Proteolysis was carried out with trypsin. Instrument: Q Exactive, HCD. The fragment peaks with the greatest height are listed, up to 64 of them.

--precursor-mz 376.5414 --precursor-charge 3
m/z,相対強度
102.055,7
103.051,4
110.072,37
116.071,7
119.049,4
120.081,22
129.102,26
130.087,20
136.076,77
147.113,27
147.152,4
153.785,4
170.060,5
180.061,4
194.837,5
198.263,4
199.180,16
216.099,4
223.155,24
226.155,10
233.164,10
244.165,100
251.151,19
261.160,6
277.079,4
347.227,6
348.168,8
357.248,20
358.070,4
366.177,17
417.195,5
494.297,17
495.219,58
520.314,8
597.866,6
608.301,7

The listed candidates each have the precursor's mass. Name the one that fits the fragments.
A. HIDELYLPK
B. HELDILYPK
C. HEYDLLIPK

Which one? A, HIDELYLPK. Count of matched b and y ions: 8 for A, 5 for B and 3 for C.

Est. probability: 99%
Annotation: 147.113 y1 +K | 244.165 y2 +P | 357.248 y3 +L | 520.314 y4 +Y | 251.151 b2 +HI | 366.177 b3 +D | 495.219 b4 +E | 608.301 b5 +L | 129.102 y1-H2O | 130.087 y1-NH3 | 226.155 y2-H2O | 348.168 b3-H2O | 223.155 a2 | 102.055 immonium E | 110.072 immonium H | 136.076 immonium Y